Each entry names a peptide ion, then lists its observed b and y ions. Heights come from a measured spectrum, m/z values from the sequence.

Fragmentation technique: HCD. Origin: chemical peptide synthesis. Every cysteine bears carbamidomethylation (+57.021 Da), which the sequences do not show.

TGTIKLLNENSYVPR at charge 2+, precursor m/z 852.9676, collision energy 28
159.076	40	b2
175.119	60	y1
260.124	430	b3
272.172	569	y2
371.240	140	y3
373.208	220	b4
501.303	150	b5
534.303	60	y4
614.387	539	b6
621.336	100	y5
666.867	589	y11^2
723.409	230	y12^2
727.471	300	b7
735.378	190	y6
773.933	90	y13^2
802.444	70	y14^2
841.514	80	b8
864.421	230	y7
970.557	60	b9
978.464	799	y8
1084.600	20	b10
1091.548	929	y9
1171.632	20	b11
1204.632	999	y10
1332.727	380	y11
1334.695	40	b12
1433.763	120	b13
1445.811	40	y12

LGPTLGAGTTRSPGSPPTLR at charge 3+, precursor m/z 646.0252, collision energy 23
171.113	30	b2
369.213	60	b4
412.735	20	y8^2
482.297	140	b5
513.291	20	b11^2
534.301	10	y10^2
539.319	20	b6
556.807	20	b12^2
584.825	30	y11^2
610.356	40	b7
635.349	40	y12^2
663.860	230	y13^2
677.360	20	b15^2
699.378	160	y14^2
727.889	999	y15^2
784.431	240	y16^2
824.462	20	y8
834.955	90	y17^2
883.481	80	y18^2
911.495	20	y9
911.992	100	y19^2

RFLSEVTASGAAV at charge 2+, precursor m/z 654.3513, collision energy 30
118.086	270	y1
189.123	999	y2
260.160	79	y3
317.182	63	y4
366.706	79	b6^2
404.214	111	y5
417.229	444	b7^2
452.748	365	b8^2
496.264	190	b9^2
504.293	48	b4
524.775	222	b10^2
560.293	285	b11^2
576.299	48	y7
633.336	285	b5
732.404	650	b6
833.452	539	b7
904.489	571	b8
991.521	285	b9
1048.542	729	b10
1119.579	951	b11
1190.616	285	b12

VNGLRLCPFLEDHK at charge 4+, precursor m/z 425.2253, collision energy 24
142.589	60	y2^2
147.113	210	y1
200.103	30	y3^2
214.119	170	b2
264.624	50	y4^2
284.172	380	y2
321.166	120	y5^2
399.199	140	y3
407.224	90	b7^2
443.227	539	y7^2
455.750	50	b8^2
476.587	40	y11^3
495.594	539	y12^3
523.242	80	y8^2
528.241	450	y4
529.284	50	b9^2
533.608	679	y13^3
540.325	40	b5
641.325	999	y5
657.835	80	y10^2
714.377	480	y11^2
742.888	200	y12^2
788.394	250	y6
813.440	80	b7
885.446	480	y7

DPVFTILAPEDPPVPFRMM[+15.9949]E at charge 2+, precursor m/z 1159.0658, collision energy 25
213.087	20	b2
295.096	10	y2
312.155	120	b3
426.136	10	y3
459.224	130	b4
560.271	200	b5
582.237	20	y4
673.356	280	b6
730.831	30	y12^2
786.440	559	b7
826.359	360	y6
857.477	999	b8
879.434	10	y15^2
929.958	10	y16^2
1003.492	20	y17^2
1022.480	10	y8
1083.572	10	b10
1085.539	10	b19^2
1119.533	490	y9
1198.599	50	b11
1234.559	20	y10
1460.655	240	y12
1531.692	40	y13

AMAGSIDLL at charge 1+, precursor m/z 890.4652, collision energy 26
203.085	90	b2
245.186	120	y2
274.122	90	b3
331.143	110	b4
418.175	300	b5
473.297	90	y4
531.260	230	b6
617.350	60	y6
646.286	999	b7
688.388	190	y7
759.371	480	b8

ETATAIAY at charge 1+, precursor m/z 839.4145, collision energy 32
182.081	155	y1
231.098	200	b2
253.118	333	y2
302.135	621	b3
403.182	400	b4
474.219	999	b5
587.304	244	b6
658.341	200	b7

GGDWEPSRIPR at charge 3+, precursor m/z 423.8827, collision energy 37
115.050	170	b2
175.119	200	y1
230.077	50	b3
271.182	30	y4^2
272.172	150	y2
314.698	40	y5^2
363.224	999	y6^2
385.256	70	y3
427.746	340	y7^2
520.785	440	y8^2
578.299	90	y9^2
628.389	10	y5
725.442	70	y6
854.484	30	y7

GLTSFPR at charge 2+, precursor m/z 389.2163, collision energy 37
171.113	303	b2
175.119	545	y1
272.172	833	y2
419.240	560	y3
506.272	908	y4
607.320	999	y5

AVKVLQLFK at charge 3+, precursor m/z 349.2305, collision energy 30
147.113	839	y1
171.113	230	b2
204.136	50	y3^2
294.181	999	y2
299.208	130	b3
398.276	539	b4
407.265	599	y3
438.289	280	y7^2
487.823	40	y8^2
511.360	150	b5
535.324	170	y4
639.419	20	b6
648.408	500	y5
747.476	599	y6
875.571	80	y7

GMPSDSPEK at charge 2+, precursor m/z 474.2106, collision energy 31
147.113	50	y1
189.069	50	b2
373.208	110	y3
380.180	999	y7^2
460.240	110	y4
575.267	100	y5
662.299	320	y6
759.352	539	y7

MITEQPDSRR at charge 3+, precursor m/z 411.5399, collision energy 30
175.119	90	y1
209.630	120	y3^2
245.132	40	b2
315.670	70	y5^2
379.699	140	y6^2
418.252	70	y3
444.220	80	y7^2
494.744	999	y8^2
533.279	10	y4
551.286	340	y9^2
630.332	60	y5

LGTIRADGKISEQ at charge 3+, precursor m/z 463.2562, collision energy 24
147.076	100	y1
171.113	130	b2
272.160	20	b3
363.151	20	y3
502.262	20	y9^2
558.804	70	y10^2
609.328	380	y11^2
621.346	30	b12^2
637.839	999	y12^2
661.352	20	y6